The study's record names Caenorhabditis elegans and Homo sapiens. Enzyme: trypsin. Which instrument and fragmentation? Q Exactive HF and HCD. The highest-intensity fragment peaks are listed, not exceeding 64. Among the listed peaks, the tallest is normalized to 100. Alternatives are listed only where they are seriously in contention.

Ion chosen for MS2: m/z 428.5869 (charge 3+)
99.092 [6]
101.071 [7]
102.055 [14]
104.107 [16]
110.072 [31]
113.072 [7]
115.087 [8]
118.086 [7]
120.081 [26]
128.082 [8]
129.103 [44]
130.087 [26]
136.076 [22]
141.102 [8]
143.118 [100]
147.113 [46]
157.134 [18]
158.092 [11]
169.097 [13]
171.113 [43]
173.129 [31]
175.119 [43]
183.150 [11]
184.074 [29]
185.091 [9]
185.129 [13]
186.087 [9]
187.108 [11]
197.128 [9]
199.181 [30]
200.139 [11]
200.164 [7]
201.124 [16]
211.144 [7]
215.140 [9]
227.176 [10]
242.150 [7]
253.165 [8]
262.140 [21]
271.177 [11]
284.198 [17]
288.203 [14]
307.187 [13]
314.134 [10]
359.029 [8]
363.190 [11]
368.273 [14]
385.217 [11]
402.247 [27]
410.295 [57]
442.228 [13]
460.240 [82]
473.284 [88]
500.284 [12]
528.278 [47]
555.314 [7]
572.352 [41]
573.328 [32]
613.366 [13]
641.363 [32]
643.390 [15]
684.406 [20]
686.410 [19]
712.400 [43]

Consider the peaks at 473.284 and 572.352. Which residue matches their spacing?
Difference 99.068, in line with valine (V) (residue mass 99.068).

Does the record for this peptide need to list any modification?
The answer is no.

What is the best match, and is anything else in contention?
LREELAVANLR (prob. 99%)

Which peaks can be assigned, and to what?
473.284: y4, 528.278: b4, 175.119: y1, 712.400: b6, 572.352: y5, 641.363: b5, 402.247: y3, 684.406: a6, 284.198: int(LAV), 643.390: y6, 288.203: y2, 102.055: imm. E, 613.366: a5, 500.284: a4, 158.092: y1-NH3, 271.177: y2-NH3, 385.217: y3-NH3, 253.165: b2-NH3, 555.314: b10^2+, 242.150: int(AVA)

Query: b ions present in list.
b4, b5, b6 and b10.

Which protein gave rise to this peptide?
Transmembrane protein 120 homolog (tmem-120, O76687, Caenorhabditis elegans), residues 86 to 96.

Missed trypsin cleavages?
1 altogether: after R2.